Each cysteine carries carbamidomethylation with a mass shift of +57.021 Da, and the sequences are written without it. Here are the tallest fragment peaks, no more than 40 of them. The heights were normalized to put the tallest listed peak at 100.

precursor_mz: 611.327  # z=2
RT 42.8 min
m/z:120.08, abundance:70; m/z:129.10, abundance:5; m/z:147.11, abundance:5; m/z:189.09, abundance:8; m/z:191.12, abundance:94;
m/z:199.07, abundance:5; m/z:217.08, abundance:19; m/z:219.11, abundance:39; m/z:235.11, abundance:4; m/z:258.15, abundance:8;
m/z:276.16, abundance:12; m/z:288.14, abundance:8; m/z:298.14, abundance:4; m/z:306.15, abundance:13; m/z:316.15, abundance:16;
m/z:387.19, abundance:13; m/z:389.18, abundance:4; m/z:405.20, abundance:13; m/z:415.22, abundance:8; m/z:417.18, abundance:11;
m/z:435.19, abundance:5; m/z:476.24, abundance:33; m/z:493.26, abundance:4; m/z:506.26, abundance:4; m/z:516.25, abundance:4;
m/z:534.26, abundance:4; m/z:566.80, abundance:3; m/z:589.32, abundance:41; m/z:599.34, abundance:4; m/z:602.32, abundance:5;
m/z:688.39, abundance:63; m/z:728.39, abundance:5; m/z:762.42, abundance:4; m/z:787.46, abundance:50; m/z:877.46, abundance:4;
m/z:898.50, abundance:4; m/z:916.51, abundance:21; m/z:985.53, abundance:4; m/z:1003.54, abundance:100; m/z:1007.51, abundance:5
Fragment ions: Imm-F (120.08), y1-H2O (129.10), y1 (147.11), int. SE-CO (189.09), a2 (191.12), int. SE-H2O (199.07), int. SE (217.08), b2 (219.11), int. FS (235.11), y2-H2O (258.15), y2 (276.16), b3-H2O (288.14), int. SEV-H2O (298.14), b3 (306.15), int. SEV (316.15), y3-H2O (387.19), y3 (405.20), int. SEVV (415.22), b4-H2O (417.18), b4 (435.19), y4 (476.24), y9-H2O 2+ (493.26), a5 (506.26), b5-H2O (516.25), b5 (534.26), y10-H2O 2+ (566.80), y5 (589.32), parent-H2O 2+ (602.32), y6 (688.39), y7 (787.46), y8-H2O (898.50), y8 (916.51), y9-H2O (985.53), y9 (1003.54)
Top hit: AFSEVVLAEEK, probability 99%
Mods: none; Formula: C55H88N12O19; Matched intensity: 97%; Backbone bonds with an ion: 9 of 10; Taxon: Homo sapiens

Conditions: The analysed material came from Homo sapiens. The fragmentation method was HCD.